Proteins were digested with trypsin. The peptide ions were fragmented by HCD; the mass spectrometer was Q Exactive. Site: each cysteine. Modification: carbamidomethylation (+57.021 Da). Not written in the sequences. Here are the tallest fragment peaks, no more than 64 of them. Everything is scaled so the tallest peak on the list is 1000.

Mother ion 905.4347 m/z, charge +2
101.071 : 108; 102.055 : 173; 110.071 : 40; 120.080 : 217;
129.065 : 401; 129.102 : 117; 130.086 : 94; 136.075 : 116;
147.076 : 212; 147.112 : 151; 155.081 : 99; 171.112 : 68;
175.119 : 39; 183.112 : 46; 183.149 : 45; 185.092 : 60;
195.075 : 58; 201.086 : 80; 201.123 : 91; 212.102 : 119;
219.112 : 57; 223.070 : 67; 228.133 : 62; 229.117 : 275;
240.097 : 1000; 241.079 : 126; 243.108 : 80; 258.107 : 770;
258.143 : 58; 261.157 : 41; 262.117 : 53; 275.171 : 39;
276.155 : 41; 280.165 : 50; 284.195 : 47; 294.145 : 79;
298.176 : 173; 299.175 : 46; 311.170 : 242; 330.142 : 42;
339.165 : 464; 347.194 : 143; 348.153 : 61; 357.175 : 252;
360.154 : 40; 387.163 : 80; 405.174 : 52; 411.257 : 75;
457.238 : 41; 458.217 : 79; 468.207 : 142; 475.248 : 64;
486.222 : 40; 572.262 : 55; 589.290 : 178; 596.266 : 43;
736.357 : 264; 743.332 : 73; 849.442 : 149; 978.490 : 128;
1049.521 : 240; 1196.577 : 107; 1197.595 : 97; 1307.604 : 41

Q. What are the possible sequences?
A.
#1 EQVEQFAEIFNQAEK (confident)

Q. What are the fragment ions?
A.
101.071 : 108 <imm. Q>; 102.055 : 173 <a1>; 110.071 : 40 <unknown>; 120.080 : 217 <imm. F>;
129.065 : 401 <unknown>; 129.102 : 117 <y1-H2O>; 130.086 : 94 <y1-NH3>; 136.075 : 116 <unknown>;
147.076 : 212 <unknown>; 147.112 : 151 <y1>; 155.081 : 99 <unknown>; 171.112 : 68 <unknown>;
175.119 : 39 <unknown>; 183.112 : 46 <unknown>; 183.149 : 45 <unknown>; 185.092 : 60 <unknown>;
195.075 : 58 <unknown>; 201.086 : 80 <int(AE)>; 201.123 : 91 <int(VE-CO)>; 212.102 : 119 <unknown>;
219.112 : 57 <int(FA)>; 223.070 : 67 <unknown>; 228.133 : 62 <int(QV)>; 229.117 : 275 <int(VE)>;
240.097 : 1000 <b2-H2O>; 241.079 : 126 <b2-NH3>; 243.108 : 80 <int(NQ)>; 258.107 : 770 <b2>;
258.143 : 58 <y2-H2O>; 261.157 : 41 <int(IF)>; 262.117 : 53 <int(FN)>; 275.171 : 39 <unknown>;
276.155 : 41 <y2>; 280.165 : 50 <unknown>; 284.195 : 47 <unknown>; 294.145 : 79 <unknown>;
298.176 : 173 <unknown>; 299.175 : 46 <unknown>; 311.170 : 242 <unknown>; 330.142 : 42 <int(FAE-H2O)>;
339.165 : 464 <b3-H2O>; 347.194 : 143 <y3>; 348.153 : 61 <int(FAE)>; 357.175 : 252 <b3>;
360.154 : 40 <unknown>; 387.163 : 80 <int(EQF-H2O)>; 405.174 : 52 <int(EQF)>; 411.257 : 75 <unknown>;
457.238 : 41 <y4-H2O>; 458.217 : 79 <y4-NH3>; 468.207 : 142 <b4-H2O>; 475.248 : 64 <y4>;
486.222 : 40 <b4>; 572.262 : 55 <y5-NH3>; 589.290 : 178 <y5>; 596.266 : 43 <b5-H2O>;
736.357 : 264 <y6>; 743.332 : 73 <b6-H2O>; 849.442 : 149 <y7>; 978.490 : 128 <y8>;
1049.521 : 240 <y9>; 1196.577 : 107 <y10>; 1197.595 : 97 <unknown>; 1307.604 : 41 <y11-NH3>

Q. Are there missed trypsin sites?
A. Zero.

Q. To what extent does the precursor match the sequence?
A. The mass error is -1.8 ppm, as the calculated m/z is 905.4363.

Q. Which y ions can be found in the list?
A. y1, y2, y3, y4, y5, y6, y7, y8, y9 and y10.

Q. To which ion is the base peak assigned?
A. Peak m/z 240.097 -> b2-H2O: the first 2 residues (EQ), charge 1+ after loss of water.